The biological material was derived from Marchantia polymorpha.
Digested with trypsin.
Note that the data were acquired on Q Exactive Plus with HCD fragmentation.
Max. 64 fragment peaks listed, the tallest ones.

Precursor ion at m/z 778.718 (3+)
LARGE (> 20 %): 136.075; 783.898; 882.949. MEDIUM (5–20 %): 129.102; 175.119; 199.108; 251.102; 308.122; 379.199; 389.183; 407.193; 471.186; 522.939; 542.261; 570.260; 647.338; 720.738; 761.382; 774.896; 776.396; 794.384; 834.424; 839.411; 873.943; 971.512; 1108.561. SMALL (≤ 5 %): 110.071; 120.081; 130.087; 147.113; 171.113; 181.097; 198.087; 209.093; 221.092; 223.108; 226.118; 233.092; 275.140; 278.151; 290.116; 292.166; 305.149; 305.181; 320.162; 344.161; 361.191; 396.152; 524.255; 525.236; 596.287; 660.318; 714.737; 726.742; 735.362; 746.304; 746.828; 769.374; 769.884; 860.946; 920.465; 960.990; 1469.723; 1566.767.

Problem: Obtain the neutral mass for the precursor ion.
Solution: Evaluating 3 × (m/z − 1.00728) gives 2333.132 Da.

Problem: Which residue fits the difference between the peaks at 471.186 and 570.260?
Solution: It works out to 99.074, which fits valine (V) (residue mass 99.068).

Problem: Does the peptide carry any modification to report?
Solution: Negative.

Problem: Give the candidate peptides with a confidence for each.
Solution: YSYGVPTPPTYHPGAVPSSAGTK (99%)

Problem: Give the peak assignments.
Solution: 110.071 = imm. H, 129.102 = y1-H2O, 130.087 = y1-NH3, 136.075 = imm. Y, 147.113 = y1, 171.113 = internal-AV, 181.097 = internal-PT-H2O, 199.108 = internal-PT, 221.092 = internal-YG, 223.108 = a2, 226.118 = internal-PGA, 233.092 = b2-H2O, 251.102 = b2, 305.181 = y3, 308.122 = internal-SYG, 320.162 = internal-YGV, 396.152 = b3-H2O, 407.193 = internal-SYGV, 471.186 = b4, 542.261 = a5, 570.260 = b5, 647.338 = y7, 735.362 = y15++, 774.896 = y16-H2O++, 783.898 = y16++, 834.424 = y17++, 873.943 = y18-H2O++, 882.949 = y18++, 960.990 = y20++, 971.512 = y11, 1108.561 = y12, 1469.723 = y15, 1566.767 = y16

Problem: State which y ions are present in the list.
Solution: y1, y3, y7, y11, y12, y15, y16, y17, y18 and y20.

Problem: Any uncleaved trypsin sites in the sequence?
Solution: Count: 0.